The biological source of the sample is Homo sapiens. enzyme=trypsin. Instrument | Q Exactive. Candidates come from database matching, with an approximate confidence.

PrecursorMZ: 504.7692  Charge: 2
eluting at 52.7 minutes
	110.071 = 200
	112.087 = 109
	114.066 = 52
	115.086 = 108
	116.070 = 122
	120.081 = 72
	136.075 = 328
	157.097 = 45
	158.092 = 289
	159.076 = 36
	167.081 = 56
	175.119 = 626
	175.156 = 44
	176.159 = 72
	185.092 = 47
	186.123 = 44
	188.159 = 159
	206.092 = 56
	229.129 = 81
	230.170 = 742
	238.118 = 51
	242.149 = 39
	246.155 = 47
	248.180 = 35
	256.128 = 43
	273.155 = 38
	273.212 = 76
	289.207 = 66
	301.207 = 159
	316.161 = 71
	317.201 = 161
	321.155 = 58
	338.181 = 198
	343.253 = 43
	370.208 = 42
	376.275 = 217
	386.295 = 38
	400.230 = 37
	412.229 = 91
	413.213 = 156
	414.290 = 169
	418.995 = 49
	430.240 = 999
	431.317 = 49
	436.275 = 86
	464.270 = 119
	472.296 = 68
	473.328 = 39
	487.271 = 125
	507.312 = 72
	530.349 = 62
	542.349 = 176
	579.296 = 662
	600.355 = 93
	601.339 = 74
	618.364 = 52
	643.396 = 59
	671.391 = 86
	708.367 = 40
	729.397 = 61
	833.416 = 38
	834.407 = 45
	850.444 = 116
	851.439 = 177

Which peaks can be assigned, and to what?
Imm-R-NH3: 112.087
Imm-F: 120.081
internal PS-CO: 157.097
y1-NH3: 158.092
internal SA: 159.076
internal PS-H2O: 167.081
y1: 175.119
internal PS: 185.092
y2-NH3: 229.129
cleaved tag: 230.170
internal PSA-H2O: 238.118
y2: 246.155
internal PSA: 256.128
a1: 289.207
y3-NH3: 316.161
b1: 317.201
y4-H2O: 412.229
y4-NH3: 413.213
y4: 430.240
a2: 436.275
b2: 464.270
b3: 579.296

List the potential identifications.
[+229.1629]-SFDPSAR
Reliability: 0.95

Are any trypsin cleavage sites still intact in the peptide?
No site was missed.

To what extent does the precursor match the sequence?
With a calculated m/z of 504.7692, the error comes to -0.1 ppm.